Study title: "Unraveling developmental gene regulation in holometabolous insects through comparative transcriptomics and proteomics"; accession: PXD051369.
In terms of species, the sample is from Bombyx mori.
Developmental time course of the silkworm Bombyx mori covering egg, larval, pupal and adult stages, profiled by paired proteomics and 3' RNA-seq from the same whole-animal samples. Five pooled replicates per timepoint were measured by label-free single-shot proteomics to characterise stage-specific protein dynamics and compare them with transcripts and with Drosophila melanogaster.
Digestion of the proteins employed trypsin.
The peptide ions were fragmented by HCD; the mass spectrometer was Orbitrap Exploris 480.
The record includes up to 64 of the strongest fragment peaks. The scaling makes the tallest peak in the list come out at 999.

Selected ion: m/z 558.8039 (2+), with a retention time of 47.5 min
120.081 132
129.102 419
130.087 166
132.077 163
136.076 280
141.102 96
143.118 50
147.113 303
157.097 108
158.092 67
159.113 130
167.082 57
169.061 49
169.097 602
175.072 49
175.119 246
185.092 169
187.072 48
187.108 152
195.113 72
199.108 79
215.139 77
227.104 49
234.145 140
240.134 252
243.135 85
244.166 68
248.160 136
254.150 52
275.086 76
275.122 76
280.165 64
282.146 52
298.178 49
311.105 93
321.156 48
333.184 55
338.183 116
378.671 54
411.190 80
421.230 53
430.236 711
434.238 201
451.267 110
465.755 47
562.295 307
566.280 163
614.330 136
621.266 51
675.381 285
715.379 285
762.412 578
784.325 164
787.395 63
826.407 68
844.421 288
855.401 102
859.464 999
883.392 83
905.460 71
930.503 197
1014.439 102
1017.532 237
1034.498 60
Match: VSAPSLQTSAR
Probability correct: 99%
Modifications: none; Elemental formula: C46H81N15O17; Calculated mass: 1115.5935 Da; Bonds covered: 8 of 10; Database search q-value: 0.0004; Measured neutral mass: 1115.593 Da; Order taken from the database: T8-A10
Fragment ions: 175.119 y1; 434.238 y4; 562.295 y5; 675.381 y6; 762.412 y7; 859.464 y8; 430.236 y8²⁺; 930.503 y9; 465.755 y9²⁺; 1017.532 y10; 187.108 b2; 158.092 y1-NH3; 421.230 y8-H2O²⁺; 169.097 b2-H2O; 240.134 b3-H2O; 159.113 a2; 157.097 internal PS-CO; 167.082 internal PS-H2O; 185.092 internal PS; 280.165 internal PSL-H2O; 298.178 internal PSL
Another precursor seems to contribute: NC[Carbamidomethyl]ETYIYR (2+), giving 338.183 y2; 451.267 y3; 614.330 y4; 715.379 y5; 844.421 y6